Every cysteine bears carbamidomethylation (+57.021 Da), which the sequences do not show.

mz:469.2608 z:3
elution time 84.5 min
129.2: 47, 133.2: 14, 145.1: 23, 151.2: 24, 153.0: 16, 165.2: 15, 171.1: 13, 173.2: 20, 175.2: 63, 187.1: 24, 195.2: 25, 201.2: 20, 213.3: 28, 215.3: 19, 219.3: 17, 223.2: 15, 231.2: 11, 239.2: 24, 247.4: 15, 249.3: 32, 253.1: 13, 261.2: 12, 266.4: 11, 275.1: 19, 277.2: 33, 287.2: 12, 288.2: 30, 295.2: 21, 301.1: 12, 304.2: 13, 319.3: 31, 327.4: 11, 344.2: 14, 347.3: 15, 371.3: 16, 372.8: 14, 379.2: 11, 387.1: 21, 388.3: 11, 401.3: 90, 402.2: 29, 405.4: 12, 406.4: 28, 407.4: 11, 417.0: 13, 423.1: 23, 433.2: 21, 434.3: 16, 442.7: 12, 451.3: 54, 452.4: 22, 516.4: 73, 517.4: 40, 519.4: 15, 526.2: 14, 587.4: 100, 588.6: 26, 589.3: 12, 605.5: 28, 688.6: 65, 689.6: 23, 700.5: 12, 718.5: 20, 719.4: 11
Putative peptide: AKFEELTADLLR
Confidence: 99%
Modified residues: none
Monoisotopic mass: 1404.7613 Da
Error: -0.5 ppm
Explained intensity: 37%
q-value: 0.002
Organism: Deinococcus radiodurans
Residues whose order the peaks leave open: A1-F3, E4-L6
Fragment assignments: y1 at 175.2, y2 at 288.2, a3 at 319.3, b3 at 347.3, y3 at 401.3, y3 13C at 402.2, y4 at 516.4, y5 at 587.4, y5 13C at 588.6, y6 at 688.6, y6 13C at 689.6, b6 at 718.5, b6 13C at 719.4

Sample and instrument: Taxonomy: Deinococcus radiodurans R1 = ATCC 13939 = DSM 20539. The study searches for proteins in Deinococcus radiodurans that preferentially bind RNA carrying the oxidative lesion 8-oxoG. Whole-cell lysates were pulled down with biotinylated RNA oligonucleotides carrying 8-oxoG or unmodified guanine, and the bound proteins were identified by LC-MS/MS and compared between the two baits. Conditions of this sample: strain: R1 (ATCC 13939); material: whole-cell lysate; genotype: wild type; treatment: 8-oxoG-modified RNA bait; medium: TGY; time: harvested at OD600 0.8; extract: RNA affinity pull-down eluate. Protease for the digest: trypsin. Fragmentation technique: HCD. Expect fragment mass errors of up to 0.5 m/z.